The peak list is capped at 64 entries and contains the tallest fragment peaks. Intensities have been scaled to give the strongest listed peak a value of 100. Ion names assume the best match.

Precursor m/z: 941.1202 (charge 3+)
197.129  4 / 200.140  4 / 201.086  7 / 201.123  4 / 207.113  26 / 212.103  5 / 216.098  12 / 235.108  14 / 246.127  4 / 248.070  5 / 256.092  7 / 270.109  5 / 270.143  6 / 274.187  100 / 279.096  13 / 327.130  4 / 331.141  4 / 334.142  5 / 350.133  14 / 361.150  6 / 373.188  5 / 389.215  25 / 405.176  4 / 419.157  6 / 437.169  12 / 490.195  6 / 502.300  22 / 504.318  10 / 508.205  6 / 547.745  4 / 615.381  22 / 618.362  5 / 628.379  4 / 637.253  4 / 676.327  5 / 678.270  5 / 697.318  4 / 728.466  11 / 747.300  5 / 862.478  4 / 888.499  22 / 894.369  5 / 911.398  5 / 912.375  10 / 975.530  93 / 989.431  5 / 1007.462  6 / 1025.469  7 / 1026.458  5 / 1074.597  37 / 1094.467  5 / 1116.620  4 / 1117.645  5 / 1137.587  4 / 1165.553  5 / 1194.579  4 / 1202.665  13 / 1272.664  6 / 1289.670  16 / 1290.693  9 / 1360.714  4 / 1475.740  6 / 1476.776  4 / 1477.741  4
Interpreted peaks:
- 201.086: internal AE
- 201.123: internal LS
- 207.113: a2
- 216.098: internal SQ
- 235.108: b2
- 248.070: internal SC[Carbamidomethyl]
- 274.187: y2
- 279.096: internal YD
- 350.133: b3
- 389.215: y3
- 405.176: internal EQF
- 419.157: b4-H2O
- 437.169: b4
- 490.195: b5-H2O
- 502.300: y4
- 508.205: b5
- 615.381: y5
- 637.253: b6
- 728.466: y6
- 747.300: b7-H2O
- 888.499: y7
- 894.369: b8-H2O
- 912.375: b8
- 975.530: y8
- 1025.469: b9
- 1074.597: y9
- 1094.467: b10-H2O
- 1202.665: y10
- 1272.664: y11-NH3
- 1360.714: y12
- 1475.740: y13
Best candidate: SFN[Deamidated]SAEQFLSAYDASQVSC[Carbamidomethyl]LILDVR - 98%
Modifications: deamidation on N3 and carbamidomethylation on C19
Formula: C123H189N31O43S
Theoretical neutral mass: 2820.3276 Da
Precursor mass error: +3.9 ppm
Intensity explained: 75%
Cleavages seen: 18 of 24
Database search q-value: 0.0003
Taxon: Cupriavidus metallidurans
Stretches of unproven order: S1-F2, Q7-F8, S10-Y12, A14-S15, V24-R25

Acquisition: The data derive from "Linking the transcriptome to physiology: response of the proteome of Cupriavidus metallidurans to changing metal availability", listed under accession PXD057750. The sample was sourced from Cupriavidus metallidurans CH34. The sample: medium: Tris-buffered mineral salt medium with sodium gluconate. Proteolysis was carried out with trypsin. Measured on Orbitrap Exploris 480 (HCD).